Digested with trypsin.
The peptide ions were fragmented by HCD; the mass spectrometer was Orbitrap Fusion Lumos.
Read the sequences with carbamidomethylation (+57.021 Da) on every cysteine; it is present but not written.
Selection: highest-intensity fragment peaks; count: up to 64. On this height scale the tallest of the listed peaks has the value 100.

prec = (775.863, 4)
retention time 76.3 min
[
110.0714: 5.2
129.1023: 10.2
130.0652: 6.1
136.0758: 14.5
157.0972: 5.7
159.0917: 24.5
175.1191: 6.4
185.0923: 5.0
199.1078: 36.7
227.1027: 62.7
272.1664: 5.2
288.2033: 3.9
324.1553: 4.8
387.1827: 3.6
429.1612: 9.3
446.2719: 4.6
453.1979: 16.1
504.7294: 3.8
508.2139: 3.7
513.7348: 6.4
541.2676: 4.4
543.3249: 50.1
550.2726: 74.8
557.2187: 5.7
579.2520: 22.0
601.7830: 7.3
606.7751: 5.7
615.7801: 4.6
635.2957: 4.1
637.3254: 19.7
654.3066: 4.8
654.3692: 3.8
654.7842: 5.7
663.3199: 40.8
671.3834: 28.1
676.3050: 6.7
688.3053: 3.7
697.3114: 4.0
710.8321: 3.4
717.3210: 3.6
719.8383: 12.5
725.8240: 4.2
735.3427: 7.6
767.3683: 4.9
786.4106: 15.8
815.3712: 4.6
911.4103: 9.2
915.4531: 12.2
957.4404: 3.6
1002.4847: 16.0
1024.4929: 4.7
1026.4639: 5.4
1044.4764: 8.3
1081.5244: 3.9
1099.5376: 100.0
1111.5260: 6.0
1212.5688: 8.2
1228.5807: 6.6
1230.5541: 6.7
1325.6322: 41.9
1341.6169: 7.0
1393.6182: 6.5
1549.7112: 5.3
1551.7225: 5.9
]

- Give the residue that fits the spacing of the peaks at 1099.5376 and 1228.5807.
  The two peaks differ by 129.0431; this matches glutamate (E), residue mass 129.0426.

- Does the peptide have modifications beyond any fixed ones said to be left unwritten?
  None.

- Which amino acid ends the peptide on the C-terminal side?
  That is arginine (R).

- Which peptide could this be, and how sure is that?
  GVPGSEHAPPPSSWYPEPEPSEDQPSALR
Probability: 99%

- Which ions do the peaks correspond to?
  y_1 175.1191, y_2 288.2033, y_4 446.2719, y_5 543.3249, y_5(2+) 272.1664, y_6 671.3834, y_7 786.4106, y_8 915.4531, y_9 1002.4847, y_10 1099.5376, y_10(2+) 550.2726, y_11 1228.5807, y_12 1325.6322, y_12(2+) 663.3199, y_14 1551.7225, b_2 157.0972, b_8 735.3427, b_15 1549.7112, y_10-18 1081.5244, y_10-18(2+) 541.2676, y_14-18(2+) 767.3683, a_2 129.1023, int(PS) 185.0923, int(PE-28) 199.1078, int(PE) 227.1027, int(PEP) 324.1553, int(PSED) 429.1612, int(PEPE) 453.1979, int(PGSEH) 508.2139, int(PSEDQ) 557.2187, int(PGSEHA) 579.2520, imm. H 110.0714, imm. Y 136.0758, imm. W 159.0917
Likely also present: LPETSLFETEETR/2 at m/z 776.38, with y_5 635.2957, y_7 911.4103, y_8 1024.4929, y_9 1111.5260, y_10 1212.5688, y_11 1341.6169